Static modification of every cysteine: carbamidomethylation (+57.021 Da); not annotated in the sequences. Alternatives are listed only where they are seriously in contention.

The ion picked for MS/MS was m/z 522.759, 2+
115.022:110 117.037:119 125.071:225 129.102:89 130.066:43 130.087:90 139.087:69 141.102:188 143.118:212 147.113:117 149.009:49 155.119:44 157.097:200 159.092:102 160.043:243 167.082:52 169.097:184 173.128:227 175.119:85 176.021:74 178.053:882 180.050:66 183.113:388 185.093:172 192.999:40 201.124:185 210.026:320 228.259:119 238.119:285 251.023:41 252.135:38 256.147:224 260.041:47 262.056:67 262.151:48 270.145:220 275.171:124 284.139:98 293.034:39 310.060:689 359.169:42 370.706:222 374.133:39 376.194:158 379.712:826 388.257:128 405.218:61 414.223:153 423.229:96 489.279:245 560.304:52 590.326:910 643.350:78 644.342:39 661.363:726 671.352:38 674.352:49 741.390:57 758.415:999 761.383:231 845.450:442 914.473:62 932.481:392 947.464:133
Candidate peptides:
1. PWSNGDIGAK (0.90)
Formula: C46H69N13O15 | Intensity explained: 13% | Precursor neutral mass: 1043.503 Da
Ions assigned: {"761.383": "y8", "256.147": "a2", "201.124": "y2-17", "947.464": "y9", "388.257": "y4", "275.171": "y3", "147.113": "y1", "159.092": "Imm-W", "284.139": "b2", "130.087": "y1-17", "129.102": "y1-18", "560.304": "y6", "674.352": "y7"}

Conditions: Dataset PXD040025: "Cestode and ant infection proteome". In terms of species, the sample is from Temnothorax nylanderi. enzyme=trypsin. MS2 spectra: HCD, acquired on Q Exactive HF.